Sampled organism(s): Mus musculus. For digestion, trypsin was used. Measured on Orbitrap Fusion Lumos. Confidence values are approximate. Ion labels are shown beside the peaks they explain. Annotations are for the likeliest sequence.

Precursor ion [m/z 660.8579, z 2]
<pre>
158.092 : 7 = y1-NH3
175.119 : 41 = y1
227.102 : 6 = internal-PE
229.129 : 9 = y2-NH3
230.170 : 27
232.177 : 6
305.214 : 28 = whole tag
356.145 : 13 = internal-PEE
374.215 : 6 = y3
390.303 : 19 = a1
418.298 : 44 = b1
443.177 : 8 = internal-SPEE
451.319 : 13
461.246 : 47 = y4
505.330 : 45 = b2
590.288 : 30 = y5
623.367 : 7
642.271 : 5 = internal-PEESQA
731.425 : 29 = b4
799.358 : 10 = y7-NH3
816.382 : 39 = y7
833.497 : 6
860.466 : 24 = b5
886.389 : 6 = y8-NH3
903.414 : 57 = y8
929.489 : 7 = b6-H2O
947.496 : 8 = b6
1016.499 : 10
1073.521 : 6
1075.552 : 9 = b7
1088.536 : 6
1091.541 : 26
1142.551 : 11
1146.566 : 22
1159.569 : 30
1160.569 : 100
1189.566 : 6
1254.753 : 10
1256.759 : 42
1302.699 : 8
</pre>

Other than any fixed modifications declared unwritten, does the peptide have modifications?
Yep: a TMTpro tag on the N-terminus.

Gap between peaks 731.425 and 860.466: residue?
The gap is 129.041, which matches glutamate (E), residue mass 129.043.

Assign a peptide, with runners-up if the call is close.
[TMTpro]-LSPEESQAR
Confidence: 0.99
Other contenders: none